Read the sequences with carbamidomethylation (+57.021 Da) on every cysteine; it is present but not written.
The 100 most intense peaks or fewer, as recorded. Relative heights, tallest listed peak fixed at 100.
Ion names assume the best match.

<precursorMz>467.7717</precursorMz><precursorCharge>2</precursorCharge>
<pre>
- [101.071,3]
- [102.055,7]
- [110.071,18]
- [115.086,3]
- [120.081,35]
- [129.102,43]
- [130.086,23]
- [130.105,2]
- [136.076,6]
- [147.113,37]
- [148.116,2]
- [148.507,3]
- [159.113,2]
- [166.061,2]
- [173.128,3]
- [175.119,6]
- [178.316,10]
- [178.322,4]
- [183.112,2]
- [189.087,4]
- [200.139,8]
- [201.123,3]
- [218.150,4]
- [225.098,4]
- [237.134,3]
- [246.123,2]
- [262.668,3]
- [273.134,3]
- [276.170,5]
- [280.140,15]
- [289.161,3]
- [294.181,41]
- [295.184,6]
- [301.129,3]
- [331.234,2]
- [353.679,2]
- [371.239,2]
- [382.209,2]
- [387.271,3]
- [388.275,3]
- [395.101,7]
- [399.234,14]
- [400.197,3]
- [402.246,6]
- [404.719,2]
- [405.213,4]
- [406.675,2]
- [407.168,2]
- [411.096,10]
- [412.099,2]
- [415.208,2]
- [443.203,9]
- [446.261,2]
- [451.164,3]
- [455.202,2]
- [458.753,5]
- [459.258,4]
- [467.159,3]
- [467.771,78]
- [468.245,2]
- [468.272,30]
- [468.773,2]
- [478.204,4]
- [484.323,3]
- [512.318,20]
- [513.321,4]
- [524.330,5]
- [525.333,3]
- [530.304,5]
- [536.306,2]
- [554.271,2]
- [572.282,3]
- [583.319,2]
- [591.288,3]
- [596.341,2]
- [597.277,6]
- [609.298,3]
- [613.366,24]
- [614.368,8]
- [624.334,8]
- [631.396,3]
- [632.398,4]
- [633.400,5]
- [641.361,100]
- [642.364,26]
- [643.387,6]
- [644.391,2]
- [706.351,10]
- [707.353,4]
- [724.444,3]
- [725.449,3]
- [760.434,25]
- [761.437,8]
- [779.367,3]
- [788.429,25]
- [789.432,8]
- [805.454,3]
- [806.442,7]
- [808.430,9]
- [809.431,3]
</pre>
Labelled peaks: y1 +K 147.113, y2 +F 294.181, y4 +LE 536.306, b3 +RLE 399.234, b4 +L 512.318, b5 +E 641.361, b6 +F 788.429, y1-H2O 129.102, y1-NH3 130.086, y2-H2O 276.170, y3-H2O 405.213, b3-NH3 382.209, b5-NH3 624.334, a3 371.239, a4 484.323, a5 613.366, a6 760.434, prec++ 467.771, imm. E 102.055, imm. F 120.081, y1-H2O iso1 130.105, y1 iso1 148.116, y2 iso1 295.184, prec++ iso1 468.272, prec++ iso2 468.773, b4 iso1 513.321, a5 iso1 614.368, b5 iso1 642.364, a6 iso1 761.437, b6 iso1 789.432
Peptide call: RLELEFK 98%
Precursor mass error: +0.5 ppm; Matched intensity: 67%; Bond coverage: 4 of 6; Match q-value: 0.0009; Peptide ends: one end was not made by the enzyme; Residues whose order the peaks leave open: R1-E3

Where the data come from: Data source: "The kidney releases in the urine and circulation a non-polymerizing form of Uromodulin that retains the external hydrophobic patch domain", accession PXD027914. Conditions of this sample: organism: Homo sapiens; method: Orbitrap Fusion Lumos, trypsin digest, EThcD. The digest was prepared with trypsin. The fragmentation method was HCD.